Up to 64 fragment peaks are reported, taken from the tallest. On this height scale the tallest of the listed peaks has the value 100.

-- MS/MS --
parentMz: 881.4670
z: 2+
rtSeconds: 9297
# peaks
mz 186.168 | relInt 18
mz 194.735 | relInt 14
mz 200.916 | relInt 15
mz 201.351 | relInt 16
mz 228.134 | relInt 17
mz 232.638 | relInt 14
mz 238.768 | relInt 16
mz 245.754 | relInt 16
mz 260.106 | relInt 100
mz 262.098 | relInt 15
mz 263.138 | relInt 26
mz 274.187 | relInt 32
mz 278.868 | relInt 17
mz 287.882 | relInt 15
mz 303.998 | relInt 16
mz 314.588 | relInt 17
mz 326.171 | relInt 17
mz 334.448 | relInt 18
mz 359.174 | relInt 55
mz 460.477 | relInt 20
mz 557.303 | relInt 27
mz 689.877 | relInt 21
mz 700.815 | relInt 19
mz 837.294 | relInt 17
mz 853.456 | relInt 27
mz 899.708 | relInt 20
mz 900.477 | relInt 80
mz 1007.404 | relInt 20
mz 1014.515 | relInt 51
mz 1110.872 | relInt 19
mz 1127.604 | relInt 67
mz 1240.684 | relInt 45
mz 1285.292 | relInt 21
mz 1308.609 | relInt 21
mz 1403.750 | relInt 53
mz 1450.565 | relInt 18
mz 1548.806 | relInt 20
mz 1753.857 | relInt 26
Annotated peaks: 274.19 -> y2 +VR, 900.48 -> y8, 1014.52 -> y9 +N, 1127.60 -> y10 +L, 1240.68 -> y11 +I, 1403.75 -> y12 +Y, 260.11 -> b2 +MQ, 359.17 -> b3 +V, 228.13 -> internal QV, 263.14 -> internal VY
Call: MQVYILNPLSEAEVR, 0.99
Calculated mass: 1760.9131 Da; Bonds covered: 7 of 14; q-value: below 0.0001

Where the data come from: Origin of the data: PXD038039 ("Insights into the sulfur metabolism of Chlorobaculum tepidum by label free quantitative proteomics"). Sample: Chlorobaculum tepidum TLS. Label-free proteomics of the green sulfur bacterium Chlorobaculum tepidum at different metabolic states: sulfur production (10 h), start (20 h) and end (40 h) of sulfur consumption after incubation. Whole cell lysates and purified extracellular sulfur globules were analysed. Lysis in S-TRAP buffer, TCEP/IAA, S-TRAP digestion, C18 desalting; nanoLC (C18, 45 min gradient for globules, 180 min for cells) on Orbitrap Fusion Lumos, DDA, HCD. Experimental condition: material: whole cell lysate; time: 40 hours post incubation. Digestion enzyme: trypsin. The fragments were produced by HCD.